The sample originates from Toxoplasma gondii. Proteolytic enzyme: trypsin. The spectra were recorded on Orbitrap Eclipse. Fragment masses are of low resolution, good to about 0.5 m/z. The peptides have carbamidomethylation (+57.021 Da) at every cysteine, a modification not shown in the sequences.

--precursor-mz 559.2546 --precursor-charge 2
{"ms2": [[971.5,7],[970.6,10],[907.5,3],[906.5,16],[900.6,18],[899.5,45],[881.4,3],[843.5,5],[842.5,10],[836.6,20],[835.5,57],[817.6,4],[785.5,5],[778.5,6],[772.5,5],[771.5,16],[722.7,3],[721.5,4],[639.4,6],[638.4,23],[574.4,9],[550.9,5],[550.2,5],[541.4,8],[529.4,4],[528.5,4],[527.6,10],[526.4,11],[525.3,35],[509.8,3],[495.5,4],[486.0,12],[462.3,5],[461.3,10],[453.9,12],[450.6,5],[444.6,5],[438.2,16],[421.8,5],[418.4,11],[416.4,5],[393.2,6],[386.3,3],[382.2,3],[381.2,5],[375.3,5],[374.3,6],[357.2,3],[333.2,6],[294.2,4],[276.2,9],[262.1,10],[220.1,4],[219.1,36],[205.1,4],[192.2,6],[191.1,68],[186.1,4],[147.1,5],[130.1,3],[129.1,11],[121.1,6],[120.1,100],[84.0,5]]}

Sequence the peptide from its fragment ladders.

Charge 2+ and m/z 559.2546 put the neutral mass of the precursor at 1116.495 Da.

y ions in order from the C-terminus, measured from water plus a proton (19.018):
y1 147.1: +128.1 = K/Q
y2 294.2: +147.1 = possibly F, or M(+15.99)
y3 381.2: +87.0 = S
y4 438.2: +57.0 = G
y5 525.3: +87.1 = S
y6 638.4: +113.1 = L/I
y7 785.5: +147.1 = possibly F, or M(+15.99)
y8 842.5: +57.0 = G
y9 899.5: +57.0 = G
y10 970.6: +71.1 = A
The last y ion falls 146.9 short of MH+, which corresponds to F

The b series goes from the N-terminus, and its starting value is a proton (1.007):
b2 219.1: +218.1 = a gap (could be A + F, or A + M(+15.99), or M + S, in either order)
b3 276.2: +57.1 = G
b4 333.2: +57.0 = G

Combined: FAGG[147.1]LSGS[147.1](K/Q). These steps give only the mass of each gap. L is written for L/I.

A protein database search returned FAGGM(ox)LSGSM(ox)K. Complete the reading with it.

147.1 = M(ox) (calculated 147.035)
147.1 = M(ox) (calculated 147.035)
Peptide mass: 1116.494 Da (calculated).

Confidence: very strong
Labelled peaks: {"y1": 147.1, "a2": 191.1, "b2": 219.1, "b3": 276.2, "y2": 294.2, "b4": 333.2, "y3": 381.2, "y7++": 393.2, "y8++": 421.8, "y4": 438.2, "y10++": 486.0, "y5": 525.3, "y5 M+1": 526.4, "y6": 638.4, "y6 M+1": 639.4, "y7": 785.5, "y8": 842.5, "y8 M+1": 843.5, "y9-H2O": 881.4, "y9": 899.5, "y9 M+1": 900.6, "y10": 970.6}